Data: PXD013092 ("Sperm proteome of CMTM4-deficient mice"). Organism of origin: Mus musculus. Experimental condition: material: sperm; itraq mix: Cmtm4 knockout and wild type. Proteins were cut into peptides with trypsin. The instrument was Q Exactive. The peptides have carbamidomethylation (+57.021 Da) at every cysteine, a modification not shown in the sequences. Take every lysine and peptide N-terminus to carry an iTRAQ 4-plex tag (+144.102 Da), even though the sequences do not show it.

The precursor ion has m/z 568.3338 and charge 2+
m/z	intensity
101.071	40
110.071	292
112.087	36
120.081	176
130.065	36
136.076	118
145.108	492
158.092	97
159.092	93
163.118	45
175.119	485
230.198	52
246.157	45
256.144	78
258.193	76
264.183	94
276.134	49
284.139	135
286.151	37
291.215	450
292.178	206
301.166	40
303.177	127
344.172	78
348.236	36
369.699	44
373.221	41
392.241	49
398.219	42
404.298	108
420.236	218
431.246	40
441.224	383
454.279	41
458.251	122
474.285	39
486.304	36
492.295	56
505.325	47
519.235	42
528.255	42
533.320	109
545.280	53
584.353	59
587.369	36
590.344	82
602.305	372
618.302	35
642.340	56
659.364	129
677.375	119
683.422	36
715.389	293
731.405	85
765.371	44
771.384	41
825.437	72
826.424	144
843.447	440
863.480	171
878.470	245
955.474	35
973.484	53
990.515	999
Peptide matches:
#1 IFSIVEQR (98%)
PTMs: only the fixed ones; Monoisotopic mass: 1134.6519 Da; Precursor error: +1.0 ppm; Share of listed intensity explained: 25%; Species: Mus musculus; Measured neutral mass: 1134.653 Da; Stretches of unproven order: I4-E6
What each peak is: 101.071 = imm. Q; 112.087 = imm. R-17; 120.081 = imm. F; 145.108 = whole tag; 158.092 = y1-17; 175.119 = y1; 230.198 = a1; 258.193 = b1; 286.151 = y2-17; 303.177 = y2; 474.285 = b3-18; 492.295 = b3; 587.369 = b4-18; 731.405 = y6; 878.470 = y7